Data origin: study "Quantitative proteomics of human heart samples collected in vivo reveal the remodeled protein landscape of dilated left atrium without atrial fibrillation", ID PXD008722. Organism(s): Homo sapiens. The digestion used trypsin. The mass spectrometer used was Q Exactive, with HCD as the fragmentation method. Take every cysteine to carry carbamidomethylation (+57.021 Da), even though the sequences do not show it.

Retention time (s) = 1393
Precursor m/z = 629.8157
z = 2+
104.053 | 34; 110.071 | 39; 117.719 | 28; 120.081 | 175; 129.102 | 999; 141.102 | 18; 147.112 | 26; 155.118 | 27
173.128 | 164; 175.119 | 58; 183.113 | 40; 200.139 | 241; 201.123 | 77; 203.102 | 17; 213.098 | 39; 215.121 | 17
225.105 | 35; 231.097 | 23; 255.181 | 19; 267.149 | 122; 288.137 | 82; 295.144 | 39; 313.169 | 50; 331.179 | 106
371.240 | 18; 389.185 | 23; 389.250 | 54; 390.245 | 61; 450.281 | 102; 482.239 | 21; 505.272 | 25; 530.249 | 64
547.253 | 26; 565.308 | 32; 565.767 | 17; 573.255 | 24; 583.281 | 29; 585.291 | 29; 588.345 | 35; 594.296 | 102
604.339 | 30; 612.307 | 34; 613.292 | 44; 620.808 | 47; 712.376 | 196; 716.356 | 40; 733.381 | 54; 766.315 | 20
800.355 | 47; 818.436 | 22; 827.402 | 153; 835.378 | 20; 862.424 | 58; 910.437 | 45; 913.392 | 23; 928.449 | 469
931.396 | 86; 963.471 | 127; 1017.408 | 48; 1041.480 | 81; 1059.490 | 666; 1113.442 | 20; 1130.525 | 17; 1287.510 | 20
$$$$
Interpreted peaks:
M immonium	104.05
F immonium	120.08
y(1)-H2O	129.10
y(1)	147.11
b(2)-NH3	183.11
b(2)	200.14
b(3)-H2O	313.17
b(3)	331.18
y(3)	450.28
y(8) 2+	530.25
b(5)	547.25
y(4)	565.31
y(9)-H2O 2+	585.29
y(9) 2+	594.30
p-H2O 2+	620.81
y(5)	712.38
y(6)	827.40
y(7)-H2O	910.44
y(7)	928.45
y(8)-H2O	1041.48
y(8)	1059.49
Assignment: AKMTDFDRFK, probability 0.99
Modifications: none
Formula: C56H87N15O16S
Monoisotopic mass: 1257.6176 Da
Error: -0.6 ppm
Intensity explained: 67%
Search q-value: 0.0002
From protein: Large ribosomal subunit protein eL14 (RPL14, P50914)
Protein positions: 102-111
Organism: Homo sapiens
Measured neutral mass: 1257.617 Da
Apparently also in the isolation window: FFTEEVDSRK (2+), giving b(2) 295.14, y(3) 390.25, y(4) 505.27, y(5) 604.34, y(6) 733.38, y(7) 862.42, y(8) 963.47